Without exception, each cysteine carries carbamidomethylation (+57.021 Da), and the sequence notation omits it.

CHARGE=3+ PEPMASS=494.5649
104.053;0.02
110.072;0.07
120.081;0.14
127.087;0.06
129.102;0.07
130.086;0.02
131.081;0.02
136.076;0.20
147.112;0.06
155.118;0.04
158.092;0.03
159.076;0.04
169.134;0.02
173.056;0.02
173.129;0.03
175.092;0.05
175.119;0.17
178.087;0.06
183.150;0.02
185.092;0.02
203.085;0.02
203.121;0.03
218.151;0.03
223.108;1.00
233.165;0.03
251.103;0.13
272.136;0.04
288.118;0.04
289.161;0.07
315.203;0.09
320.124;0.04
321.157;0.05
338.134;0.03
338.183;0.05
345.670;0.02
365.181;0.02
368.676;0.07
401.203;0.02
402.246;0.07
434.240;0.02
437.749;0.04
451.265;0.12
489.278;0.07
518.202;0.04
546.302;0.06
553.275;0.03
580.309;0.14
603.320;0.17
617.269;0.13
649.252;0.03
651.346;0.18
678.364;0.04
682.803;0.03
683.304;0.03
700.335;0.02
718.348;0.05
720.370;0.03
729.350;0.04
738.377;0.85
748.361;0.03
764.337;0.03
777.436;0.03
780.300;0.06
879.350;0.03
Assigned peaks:
y_1 175.119
y_2 289.161
y_3 402.246
y_4 489.278
y_5 546.302
y_6 603.320
y_7 718.348
b_5 617.269
b_6 764.337
y_1-NH3 158.092
y_2-NH3 272.136
y_7-H2O 700.335
y_12-H2O 2+ 682.803
a_2 203.121
internal-FDG 320.124
internal-MRDD 518.202
M immonium 104.053
F immonium 120.081
y_12-H2O 2+ 13C 683.304
Rank 1: VMRDDFDGGSLNR (secure)
Monoisotopic mass: 1480.6729 Da | Explained intensity: 23% | Backbone bonds with an ion: 8 of 12 | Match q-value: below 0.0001

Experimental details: Sample organism: Dreissena rostriformis bugensis. Sample details: material: digestive gland. For digestion, trypsin was used. The measurements were made on Q Exactive HF-X.